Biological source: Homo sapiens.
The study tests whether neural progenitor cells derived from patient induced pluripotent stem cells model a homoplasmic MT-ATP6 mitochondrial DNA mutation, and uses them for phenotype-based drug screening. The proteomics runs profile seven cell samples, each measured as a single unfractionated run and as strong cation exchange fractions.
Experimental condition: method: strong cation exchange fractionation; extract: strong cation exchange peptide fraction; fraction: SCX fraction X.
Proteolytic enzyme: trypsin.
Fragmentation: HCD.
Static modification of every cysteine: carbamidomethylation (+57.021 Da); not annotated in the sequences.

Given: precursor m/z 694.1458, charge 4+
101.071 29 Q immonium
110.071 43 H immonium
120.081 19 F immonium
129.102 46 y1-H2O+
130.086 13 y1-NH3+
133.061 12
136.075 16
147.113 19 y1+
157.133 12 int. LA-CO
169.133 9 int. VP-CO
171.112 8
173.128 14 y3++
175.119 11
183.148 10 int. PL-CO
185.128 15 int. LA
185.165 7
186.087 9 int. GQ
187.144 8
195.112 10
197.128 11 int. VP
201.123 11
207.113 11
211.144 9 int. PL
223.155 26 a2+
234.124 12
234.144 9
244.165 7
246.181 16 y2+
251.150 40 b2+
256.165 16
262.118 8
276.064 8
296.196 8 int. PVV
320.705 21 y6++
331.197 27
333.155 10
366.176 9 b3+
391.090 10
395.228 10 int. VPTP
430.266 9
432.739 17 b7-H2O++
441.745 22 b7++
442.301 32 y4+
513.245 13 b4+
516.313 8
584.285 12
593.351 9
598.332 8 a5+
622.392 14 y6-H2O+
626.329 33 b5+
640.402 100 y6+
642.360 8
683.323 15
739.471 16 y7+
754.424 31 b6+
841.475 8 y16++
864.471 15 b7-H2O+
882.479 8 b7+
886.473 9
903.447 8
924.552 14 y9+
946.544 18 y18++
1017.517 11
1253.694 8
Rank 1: HLDFLKQPLATQKDLTGQVPTPVVK
Chance of being right: 99%
Competing matches: -
Chemical formula: C127H209N33O36
Precursor mass error: +0.1 ppm
Bonds covered: 14 of 24
Protein: Microtubule-associated protein 1B (MAP1B, P46821)
Location: 507-531
Organism: Homo sapiens